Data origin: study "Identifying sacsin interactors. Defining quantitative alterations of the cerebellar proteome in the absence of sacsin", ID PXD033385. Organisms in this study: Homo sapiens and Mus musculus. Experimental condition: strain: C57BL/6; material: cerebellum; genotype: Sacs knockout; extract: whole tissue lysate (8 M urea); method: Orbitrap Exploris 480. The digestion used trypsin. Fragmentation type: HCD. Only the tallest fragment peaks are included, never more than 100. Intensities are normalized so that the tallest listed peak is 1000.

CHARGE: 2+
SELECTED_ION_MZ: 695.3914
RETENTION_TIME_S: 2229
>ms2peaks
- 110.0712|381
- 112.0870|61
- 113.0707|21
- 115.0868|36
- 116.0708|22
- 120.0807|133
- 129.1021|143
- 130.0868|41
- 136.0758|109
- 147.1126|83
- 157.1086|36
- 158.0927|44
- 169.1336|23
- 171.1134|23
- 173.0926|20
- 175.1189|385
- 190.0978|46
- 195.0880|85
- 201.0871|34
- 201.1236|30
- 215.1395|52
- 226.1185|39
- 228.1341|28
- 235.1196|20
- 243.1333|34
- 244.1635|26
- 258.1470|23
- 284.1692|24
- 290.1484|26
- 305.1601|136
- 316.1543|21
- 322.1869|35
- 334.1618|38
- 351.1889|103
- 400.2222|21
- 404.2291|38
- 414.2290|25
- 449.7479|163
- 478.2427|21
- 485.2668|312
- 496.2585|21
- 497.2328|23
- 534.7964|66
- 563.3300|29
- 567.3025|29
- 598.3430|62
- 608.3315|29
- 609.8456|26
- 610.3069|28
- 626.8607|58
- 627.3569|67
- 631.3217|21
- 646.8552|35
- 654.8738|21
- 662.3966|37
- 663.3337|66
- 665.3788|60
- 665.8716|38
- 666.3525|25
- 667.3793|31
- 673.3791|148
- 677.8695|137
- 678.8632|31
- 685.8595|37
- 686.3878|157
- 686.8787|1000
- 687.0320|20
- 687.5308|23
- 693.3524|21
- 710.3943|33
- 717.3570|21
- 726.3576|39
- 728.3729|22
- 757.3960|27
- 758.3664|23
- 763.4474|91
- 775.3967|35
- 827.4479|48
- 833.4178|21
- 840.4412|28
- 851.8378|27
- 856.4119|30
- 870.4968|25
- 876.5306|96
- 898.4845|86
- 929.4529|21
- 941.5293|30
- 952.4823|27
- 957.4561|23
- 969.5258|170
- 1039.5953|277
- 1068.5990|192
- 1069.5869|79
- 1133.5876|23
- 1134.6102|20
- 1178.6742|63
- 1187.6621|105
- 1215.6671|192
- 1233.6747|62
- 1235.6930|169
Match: HGRYLTVAAVFR
ID confidence: near certain, 99%
Not ruled out: none found
Mods: none
Elemental formula: C64H100N20O15
Error: +0.4 ppm
Intensity explained: 72%
Cleavages seen: 11 of 11
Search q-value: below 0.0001
Neutral mass: 1388.768 Da
Order not shown by the fragments: none
Ion assignments: 686.8787 -> prec-NH3^2 | 175.1189 -> y1 | 110.0712 -> H immonium | 485.2668 -> b9^2 | 1039.5953 -> y9 | 1068.5990 -> b10 | 1215.6671 -> b11 | 969.5258 -> b9 | 1235.6930 -> y11-NH3 | 449.7479 -> b8^2 | 686.3878 -> prec-H2O^2 | 305.1601 -> y2-NH3 | 120.0807 -> F immonium | 136.0758 -> Y immonium | 1187.6621 -> a11 | 351.1889 -> b3 | 876.5306 -> y8 | 763.4474 -> y7 | 898.4845 -> b8 | 195.0880 -> b2 | 627.3569 -> y11^2 M+1 | 534.7964 -> b10^2 | 1178.6742 -> y10-NH3 | 598.3430 -> y10^2 | 112.0870 -> R-NH3 immonium | 626.8607 -> y11^2 | 215.1395 -> int LT | 827.4479 -> b7 | 158.0927 -> y1-NH3 | 404.2291 -> y3-NH3 | 334.1618 -> b3-NH3 | 662.3966 -> y6 | 157.1086 -> y1-H2O | 322.1869 -> y2 | 941.5293 -> a9 | 201.1236 -> int TV | 608.3315 -> b11^2 | 563.3300 -> y5 | 610.3069 -> b5-NH3 | 870.4968 -> a8 | 414.2290 -> b7^2 | 171.1134 -> int VA | 497.2328 -> b4-NH3 | 728.3729 -> b6